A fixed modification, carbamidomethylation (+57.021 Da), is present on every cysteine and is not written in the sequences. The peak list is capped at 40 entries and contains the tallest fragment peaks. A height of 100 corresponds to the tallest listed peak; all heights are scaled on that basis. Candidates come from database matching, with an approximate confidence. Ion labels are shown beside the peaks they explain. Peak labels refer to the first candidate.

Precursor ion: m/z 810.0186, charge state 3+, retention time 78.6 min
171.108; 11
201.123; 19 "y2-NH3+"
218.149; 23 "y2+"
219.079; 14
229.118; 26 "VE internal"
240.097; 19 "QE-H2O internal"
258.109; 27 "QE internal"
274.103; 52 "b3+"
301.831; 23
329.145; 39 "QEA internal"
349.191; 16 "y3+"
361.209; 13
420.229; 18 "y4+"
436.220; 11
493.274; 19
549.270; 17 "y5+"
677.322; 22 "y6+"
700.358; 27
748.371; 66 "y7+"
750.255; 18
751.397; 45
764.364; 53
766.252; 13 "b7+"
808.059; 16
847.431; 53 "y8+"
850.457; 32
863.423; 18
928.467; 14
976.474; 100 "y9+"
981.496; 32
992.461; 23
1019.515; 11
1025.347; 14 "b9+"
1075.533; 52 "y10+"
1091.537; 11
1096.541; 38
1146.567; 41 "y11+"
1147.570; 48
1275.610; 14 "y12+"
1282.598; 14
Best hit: SADM(+15.99)TEDMQQEAVEVAQEAMAK
ID confidence: toss-up
Other possibilities: SADMTEDM(+15.99)QQEAVEVAQEAMAK (toss-up)
These differ only in where the modification sits.
Likely co-fragmented peptide: LLHEPLSDGGQWDMVYNLVDK (3+, m/z 810.40): 361.209 [y3+] | 493.274 [b4+] | 751.397 [y6+] | 1019.515 [b10+] | 1147.570 [b11+]

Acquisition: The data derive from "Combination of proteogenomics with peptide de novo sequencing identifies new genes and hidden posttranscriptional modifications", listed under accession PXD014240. Taxon: Sordaria macrospora. Experimental condition: strain: R19027 (wild type); genotype: wild type; genome: PRJNA391581; material: mycelium; time: 7 days; medium: BMM liquid medium; method: trypsin digestion, pH 8. The digest was prepared with trypsin.